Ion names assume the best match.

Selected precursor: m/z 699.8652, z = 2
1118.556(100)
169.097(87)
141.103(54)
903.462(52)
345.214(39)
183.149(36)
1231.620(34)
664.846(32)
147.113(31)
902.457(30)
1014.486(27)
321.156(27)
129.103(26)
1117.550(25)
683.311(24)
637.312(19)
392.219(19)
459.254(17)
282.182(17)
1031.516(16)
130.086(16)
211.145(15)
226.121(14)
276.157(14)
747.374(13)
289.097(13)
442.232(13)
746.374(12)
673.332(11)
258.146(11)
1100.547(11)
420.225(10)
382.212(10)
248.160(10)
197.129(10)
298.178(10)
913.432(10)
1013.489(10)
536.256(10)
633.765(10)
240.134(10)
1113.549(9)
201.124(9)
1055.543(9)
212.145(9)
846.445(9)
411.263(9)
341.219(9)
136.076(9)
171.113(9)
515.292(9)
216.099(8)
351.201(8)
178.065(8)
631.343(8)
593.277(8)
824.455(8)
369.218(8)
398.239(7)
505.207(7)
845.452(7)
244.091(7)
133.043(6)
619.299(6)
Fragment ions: y1+ at 147.113; y2+ at 248.160; y3+ at 345.214; y4+ at 459.254; y6+ at 631.343; y7+ at 746.374; y9+ at 902.457; y11+ at 1117.550; b2+ at 169.097; b3+ at 282.182; b4+ at 369.218; y1-H2O+ at 129.103; y1-NH3+ at 130.086; y4-NH3+ at 442.232; y10-NH3+ at 1013.489; b4-H2O+ at 351.201; a2+ at 141.103; a4+ at 341.219; int PIS at 298.178
Putative peptide: APISQGVDTANPTK (99%)
Modifications: none; Calculated mass: 1397.7151 Da; Explained intensity: 38%; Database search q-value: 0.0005; Measured neutral mass: 1397.716 Da; Specificity: one end was not made by the enzyme; Residues the ladder does not order: A1-P2, G6-V7, T9-A10

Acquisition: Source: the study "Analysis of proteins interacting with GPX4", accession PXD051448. The sample was sourced from Homo sapiens. Proteins were proteolysed with trypsin. MS instrument: LTQ Orbitrap | fragmentation: HCD.